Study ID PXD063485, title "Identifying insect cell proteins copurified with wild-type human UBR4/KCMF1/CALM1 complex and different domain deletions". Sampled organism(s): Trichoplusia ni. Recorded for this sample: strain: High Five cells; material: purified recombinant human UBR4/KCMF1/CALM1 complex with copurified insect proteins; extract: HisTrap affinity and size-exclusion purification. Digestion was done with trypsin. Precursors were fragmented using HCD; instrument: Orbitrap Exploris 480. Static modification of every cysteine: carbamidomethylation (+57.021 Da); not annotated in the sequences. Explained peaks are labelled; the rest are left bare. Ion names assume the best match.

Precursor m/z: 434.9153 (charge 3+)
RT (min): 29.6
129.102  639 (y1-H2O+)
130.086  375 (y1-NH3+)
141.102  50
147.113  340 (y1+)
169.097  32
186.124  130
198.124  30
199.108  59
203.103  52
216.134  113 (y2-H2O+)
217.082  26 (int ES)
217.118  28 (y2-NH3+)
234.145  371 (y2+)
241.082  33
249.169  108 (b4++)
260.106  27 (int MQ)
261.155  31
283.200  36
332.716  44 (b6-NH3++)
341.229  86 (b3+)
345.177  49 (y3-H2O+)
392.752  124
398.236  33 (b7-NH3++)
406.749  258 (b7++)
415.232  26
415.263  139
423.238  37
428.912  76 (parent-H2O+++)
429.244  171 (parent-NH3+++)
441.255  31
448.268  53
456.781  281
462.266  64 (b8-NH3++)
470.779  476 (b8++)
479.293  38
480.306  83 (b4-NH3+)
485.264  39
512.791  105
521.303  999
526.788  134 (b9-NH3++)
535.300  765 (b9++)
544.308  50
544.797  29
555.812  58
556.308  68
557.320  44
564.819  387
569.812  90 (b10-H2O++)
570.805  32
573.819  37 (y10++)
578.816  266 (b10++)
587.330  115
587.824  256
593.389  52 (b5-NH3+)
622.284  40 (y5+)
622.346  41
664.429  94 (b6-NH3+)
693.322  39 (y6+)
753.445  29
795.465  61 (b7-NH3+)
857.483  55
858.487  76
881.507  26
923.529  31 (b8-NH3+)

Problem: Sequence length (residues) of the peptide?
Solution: Its length is 11 residues.

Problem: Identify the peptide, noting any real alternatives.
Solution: {"RLARIAMQESK": "very strong"}